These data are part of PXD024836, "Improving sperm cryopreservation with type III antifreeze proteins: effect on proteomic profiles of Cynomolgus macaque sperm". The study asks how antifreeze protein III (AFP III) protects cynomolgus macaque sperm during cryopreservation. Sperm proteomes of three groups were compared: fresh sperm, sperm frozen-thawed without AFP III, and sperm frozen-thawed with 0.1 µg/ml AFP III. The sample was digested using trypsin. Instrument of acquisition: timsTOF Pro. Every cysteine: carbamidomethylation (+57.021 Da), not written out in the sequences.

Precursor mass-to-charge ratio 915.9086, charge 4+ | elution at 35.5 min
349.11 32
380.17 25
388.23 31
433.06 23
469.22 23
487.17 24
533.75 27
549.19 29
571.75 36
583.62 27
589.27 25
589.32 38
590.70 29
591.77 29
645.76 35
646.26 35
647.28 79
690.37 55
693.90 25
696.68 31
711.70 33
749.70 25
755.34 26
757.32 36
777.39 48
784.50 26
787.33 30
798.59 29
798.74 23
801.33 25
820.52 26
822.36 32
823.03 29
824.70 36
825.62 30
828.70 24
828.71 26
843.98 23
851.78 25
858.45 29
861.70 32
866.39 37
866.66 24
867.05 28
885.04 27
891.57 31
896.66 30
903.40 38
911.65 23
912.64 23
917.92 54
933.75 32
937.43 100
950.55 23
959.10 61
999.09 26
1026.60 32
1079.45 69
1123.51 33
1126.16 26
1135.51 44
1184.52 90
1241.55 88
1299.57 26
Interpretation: CIHSSAMPQN(+0.98)YQDSLGHEVIVNNQCSTNSLQK
Probability: 0.35
Other contenders: CIHSSAMPQ(+0.98)NYQDSLGHEVIVNNQCSTNSLQK (0.15); other (0.50)
The site of the modification is ambiguous.
Precursor neutral mass: 3659.605 Da
Ion assignments, taking the likeliest candidate: y5 = 589.32; y6 = 690.37; y7 = 777.39; y8 = 937.43; y8^2+ = 469.22; y11^2+ = 647.28; b11^2+ = 645.76; b21^2+ = 1184.52; b22^2+ = 1241.55; p-NH3^4+ = 911.65; b11^2+ 13C = 646.26